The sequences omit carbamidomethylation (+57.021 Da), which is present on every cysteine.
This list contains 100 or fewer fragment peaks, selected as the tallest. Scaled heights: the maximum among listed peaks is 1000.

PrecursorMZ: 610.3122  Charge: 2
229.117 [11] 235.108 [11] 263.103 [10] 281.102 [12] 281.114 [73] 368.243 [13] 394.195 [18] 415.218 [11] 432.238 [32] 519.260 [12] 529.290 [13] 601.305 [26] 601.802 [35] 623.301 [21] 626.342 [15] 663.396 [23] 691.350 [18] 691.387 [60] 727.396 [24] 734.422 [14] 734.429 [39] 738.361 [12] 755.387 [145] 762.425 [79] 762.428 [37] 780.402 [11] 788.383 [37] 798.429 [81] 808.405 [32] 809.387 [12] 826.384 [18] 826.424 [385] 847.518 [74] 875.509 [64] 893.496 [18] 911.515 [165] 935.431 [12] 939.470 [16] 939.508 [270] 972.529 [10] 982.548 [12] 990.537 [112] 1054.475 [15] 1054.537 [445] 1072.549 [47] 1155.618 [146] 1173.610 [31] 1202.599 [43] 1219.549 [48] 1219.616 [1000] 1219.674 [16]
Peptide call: KRM(ox)PPEAIDF 99%
Mods: oxidation on M3
Chemical formula: C54H86N14O16S
Theoretical neutral mass: 1218.6067 Da
Mass error: +2.6 ppm
Share of listed intensity explained: 82%
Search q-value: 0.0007
Observed mass: 1218.610 Da
Cleavage: one end was not made by the enzyme
Fragment annotation: y2 (281.11); y3 (394.20); y7 (788.38); b3 (432.24); b4 (529.29); b5 (626.34); b6 (755.39); b7 (826.42); b8 (939.51); b9 (1054.54); y2-18 (263.10); b3-64 (368.24); b6-64 (691.39); b6-17 (738.36); b7-64 (762.43); b7-18 (808.41); b8-64 (875.51); b9-64 (990.54); b9-17^2 (519.26); a6 (727.40); a7 (798.43); a8 (911.52); parent-18^2 (601.31); parent-17^2 (601.80); parent (1219.62); internal-ID (229.12); internal-PPEAID (623.30)

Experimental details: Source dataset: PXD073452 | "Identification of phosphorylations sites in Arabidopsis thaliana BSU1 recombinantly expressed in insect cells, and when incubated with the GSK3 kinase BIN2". The sample analysed here came from Arabidopsis thaliana. Peptides were produced with chymotrypsin as the protease.